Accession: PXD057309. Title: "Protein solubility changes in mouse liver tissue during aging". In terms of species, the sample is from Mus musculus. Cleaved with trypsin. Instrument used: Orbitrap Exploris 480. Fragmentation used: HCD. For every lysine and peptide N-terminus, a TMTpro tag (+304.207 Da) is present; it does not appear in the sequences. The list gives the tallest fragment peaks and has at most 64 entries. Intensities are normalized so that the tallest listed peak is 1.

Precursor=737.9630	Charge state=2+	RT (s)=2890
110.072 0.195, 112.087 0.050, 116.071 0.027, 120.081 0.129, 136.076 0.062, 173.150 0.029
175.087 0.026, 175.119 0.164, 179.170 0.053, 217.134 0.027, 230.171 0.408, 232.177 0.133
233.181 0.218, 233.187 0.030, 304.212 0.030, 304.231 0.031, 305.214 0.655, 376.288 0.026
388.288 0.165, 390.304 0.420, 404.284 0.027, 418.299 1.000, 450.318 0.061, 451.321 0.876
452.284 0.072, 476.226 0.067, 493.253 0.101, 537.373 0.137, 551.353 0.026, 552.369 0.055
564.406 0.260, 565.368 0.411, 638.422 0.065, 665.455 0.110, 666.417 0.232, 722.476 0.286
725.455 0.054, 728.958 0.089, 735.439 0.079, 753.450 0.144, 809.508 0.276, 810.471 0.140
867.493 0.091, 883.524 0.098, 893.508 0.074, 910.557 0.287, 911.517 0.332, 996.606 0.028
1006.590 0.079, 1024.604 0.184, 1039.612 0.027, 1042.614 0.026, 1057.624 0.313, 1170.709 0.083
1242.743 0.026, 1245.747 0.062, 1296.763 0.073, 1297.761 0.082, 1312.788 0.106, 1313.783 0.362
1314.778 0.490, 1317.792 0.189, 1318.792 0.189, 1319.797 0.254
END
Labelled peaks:
451.32  y1
564.41  y2
665.46  y3
722.48  y4
809.51  y5
910.56  y6
1057.62  y7
418.30  b1
565.37  b2
666.42  b3
753.45  b4
810.47  b5
911.52  b6
1024.60  b7
1039.61  y7-H2O
735.44  b4-H2O
893.51  b6-H2O
1006.59  b7-H2O
390.30  a1
537.37  a2
638.42  a3
725.46  a4
883.52  a6
996.61  a7
728.96  parent-H2O(2+)
120.08  F immonium
305.21  tag ion
Sequence: LFTSGTIK
Probability correct: 99%
Modifications: only the fixed ones
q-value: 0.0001
Protein match: 1-acyl-sn-glycerol-3-phosphate acyltransferase beta (Agpat2, Q8K3K7)
Residues: 217-224
Protein's organism: Mus musculus
Order not shown by the fragments: none